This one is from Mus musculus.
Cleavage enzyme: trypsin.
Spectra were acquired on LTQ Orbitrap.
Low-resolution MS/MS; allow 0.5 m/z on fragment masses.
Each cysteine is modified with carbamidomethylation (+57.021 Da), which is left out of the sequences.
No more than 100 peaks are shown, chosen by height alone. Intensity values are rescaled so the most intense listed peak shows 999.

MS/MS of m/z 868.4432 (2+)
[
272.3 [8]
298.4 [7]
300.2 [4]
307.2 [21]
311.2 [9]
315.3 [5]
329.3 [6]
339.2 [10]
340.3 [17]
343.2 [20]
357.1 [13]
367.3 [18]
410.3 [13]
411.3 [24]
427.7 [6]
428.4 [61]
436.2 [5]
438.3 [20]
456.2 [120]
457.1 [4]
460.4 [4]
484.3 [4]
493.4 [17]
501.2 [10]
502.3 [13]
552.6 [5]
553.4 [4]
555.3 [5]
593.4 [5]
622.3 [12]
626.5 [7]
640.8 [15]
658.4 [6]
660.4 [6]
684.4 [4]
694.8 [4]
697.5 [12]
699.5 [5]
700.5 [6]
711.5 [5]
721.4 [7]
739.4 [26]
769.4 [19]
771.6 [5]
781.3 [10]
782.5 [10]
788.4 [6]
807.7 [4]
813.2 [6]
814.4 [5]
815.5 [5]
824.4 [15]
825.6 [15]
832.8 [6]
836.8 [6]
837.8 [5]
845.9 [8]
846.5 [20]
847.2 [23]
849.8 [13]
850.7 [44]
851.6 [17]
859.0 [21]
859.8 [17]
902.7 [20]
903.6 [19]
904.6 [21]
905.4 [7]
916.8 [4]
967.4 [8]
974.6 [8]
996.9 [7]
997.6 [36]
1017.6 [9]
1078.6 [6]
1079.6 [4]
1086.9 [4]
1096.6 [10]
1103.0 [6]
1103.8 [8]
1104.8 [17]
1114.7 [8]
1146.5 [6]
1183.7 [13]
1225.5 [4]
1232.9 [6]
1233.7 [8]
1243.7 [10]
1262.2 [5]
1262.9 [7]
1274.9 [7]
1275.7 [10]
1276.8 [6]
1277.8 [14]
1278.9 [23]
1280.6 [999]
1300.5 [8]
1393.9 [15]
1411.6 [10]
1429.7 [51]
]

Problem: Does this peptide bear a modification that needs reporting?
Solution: Yes, specifically a heavy SILAC label on K17.

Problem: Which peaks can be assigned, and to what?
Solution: y3 307.2, b4 343.2, a5 428.4, b5-18 438.3, b5 456.2, b5 iso1 457.1, b8 739.4, y9 997.6, y12 1280.6, b14 1429.7

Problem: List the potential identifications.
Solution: VGDAIPSVEVFEGEPGK(+6.02) (99%)